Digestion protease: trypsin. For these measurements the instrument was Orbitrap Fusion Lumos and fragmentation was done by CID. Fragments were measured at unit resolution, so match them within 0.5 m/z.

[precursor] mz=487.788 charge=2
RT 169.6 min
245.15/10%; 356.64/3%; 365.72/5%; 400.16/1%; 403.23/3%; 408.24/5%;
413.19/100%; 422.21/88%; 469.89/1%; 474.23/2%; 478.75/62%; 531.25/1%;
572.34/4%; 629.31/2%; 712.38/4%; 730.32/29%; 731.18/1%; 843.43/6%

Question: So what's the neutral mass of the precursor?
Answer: Computed: 973.561 Da. Method: (m/z − 1.00728) × 2.

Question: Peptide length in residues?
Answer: It has 8 residues.

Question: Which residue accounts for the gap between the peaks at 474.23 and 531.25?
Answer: The gap comes to 57.02. The residue that fits is glycine (G), residue mass 57.02.

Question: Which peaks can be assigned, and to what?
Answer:
245.15,y2 +LL
403.23,y4 +GT
474.23,y5 +A
531.25,y6 +G
572.34,b4
629.31,b5 +G
730.32,b6 +T
843.43,b7 +L
712.38,b6-H2O
478.75,prec-H2O++
731.18,b6 13C

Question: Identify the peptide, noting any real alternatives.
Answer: (+229.16)-DVGAGTLL
How sure: 99%

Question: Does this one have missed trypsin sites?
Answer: No missed sites.

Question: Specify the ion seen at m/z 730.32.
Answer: m/z 730.32: b6, the first 6 residues (DVGAGT), charge 1+.

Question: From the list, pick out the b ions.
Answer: b4, b5, b6 and b7.

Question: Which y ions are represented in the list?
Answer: y2, y4, y5 and y6.